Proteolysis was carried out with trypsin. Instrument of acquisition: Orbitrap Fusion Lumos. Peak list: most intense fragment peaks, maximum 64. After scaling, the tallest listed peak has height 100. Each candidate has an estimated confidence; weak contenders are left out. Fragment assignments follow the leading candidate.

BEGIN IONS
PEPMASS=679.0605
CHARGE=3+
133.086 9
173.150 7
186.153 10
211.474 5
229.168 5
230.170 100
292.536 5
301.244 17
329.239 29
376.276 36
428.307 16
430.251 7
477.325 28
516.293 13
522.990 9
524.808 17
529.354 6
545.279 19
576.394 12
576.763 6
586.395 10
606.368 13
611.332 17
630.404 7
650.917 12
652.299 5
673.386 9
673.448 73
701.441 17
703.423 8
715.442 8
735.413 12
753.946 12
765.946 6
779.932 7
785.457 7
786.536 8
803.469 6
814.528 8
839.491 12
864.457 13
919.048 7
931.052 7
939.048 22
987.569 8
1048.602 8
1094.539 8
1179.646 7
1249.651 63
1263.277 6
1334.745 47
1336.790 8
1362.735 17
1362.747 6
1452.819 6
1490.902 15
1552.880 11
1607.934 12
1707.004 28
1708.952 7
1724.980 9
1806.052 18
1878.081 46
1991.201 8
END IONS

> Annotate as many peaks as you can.
376.276: y1 +K[+229.1629] | 477.325: y2 +T | 576.394: y3 +V | 673.448: y4 +P | 786.536: y5 +I | 1490.902: y8 +K[+229.1629]EW[+31.9898] | 803.469: y9^2 +D | 430.251: b2 +[+229.1629]-AE | 545.279: b3 +D | 516.293: b5^2 +K[+229.1629]E | 1249.651: b6 +W[+31.9898] | 1362.735: b7 +I | 779.932: b9^2 +PV | 987.569: y6-17 | 1334.745: a7 | 673.386: precursor-17^3 | 230.170: cleaved tag

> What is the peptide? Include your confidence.
[+229.1629]-AEDK[+229.1629]EW[+31.9898]IPVTK[+229.1629] (prob. 0.90)

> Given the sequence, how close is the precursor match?
The deviation from the calculated m/z of 679.0608 is -0.5 ppm.